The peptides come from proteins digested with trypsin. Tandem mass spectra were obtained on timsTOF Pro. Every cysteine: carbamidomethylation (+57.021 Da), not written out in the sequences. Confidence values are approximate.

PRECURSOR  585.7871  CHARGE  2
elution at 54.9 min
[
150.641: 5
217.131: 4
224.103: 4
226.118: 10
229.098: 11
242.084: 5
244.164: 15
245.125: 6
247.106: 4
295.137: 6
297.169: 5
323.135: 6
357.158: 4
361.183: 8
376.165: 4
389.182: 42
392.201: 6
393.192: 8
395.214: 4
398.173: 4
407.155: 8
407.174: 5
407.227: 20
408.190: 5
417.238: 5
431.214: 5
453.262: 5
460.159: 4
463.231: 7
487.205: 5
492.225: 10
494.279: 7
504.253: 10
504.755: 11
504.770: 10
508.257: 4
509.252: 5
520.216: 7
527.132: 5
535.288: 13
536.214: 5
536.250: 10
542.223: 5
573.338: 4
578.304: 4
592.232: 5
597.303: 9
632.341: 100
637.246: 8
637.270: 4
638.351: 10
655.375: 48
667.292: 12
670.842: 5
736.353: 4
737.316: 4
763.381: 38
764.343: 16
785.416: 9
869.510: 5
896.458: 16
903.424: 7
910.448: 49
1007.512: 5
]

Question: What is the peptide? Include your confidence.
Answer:
#1 YPFMPQYPK (99%)

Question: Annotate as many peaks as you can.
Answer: 632.341 y5, 910.448 y7, 389.182 int PQY, 763.381 y6, 407.227 y3, 764.343 b6, 244.164 y2, 535.288 y4, 504.755 y8++ iso1, 504.253 y8++, 408.190 b3, 1007.512 y8, 736.353 a6, 357.158 int MPQ

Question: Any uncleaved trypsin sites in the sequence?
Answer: No missed sites.

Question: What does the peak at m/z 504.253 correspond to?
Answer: m/z: 504.253 | Ion: y8++ | Description: the last 8 residues (PFMPQYPK), charge 2+

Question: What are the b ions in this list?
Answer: b3 and b6.

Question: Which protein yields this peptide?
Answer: Early nodulin-75-like (LOC109098486, A0A8C1GDZ2, Cyprinus carpio), residues 427 to 435 (shared; other genes: 16).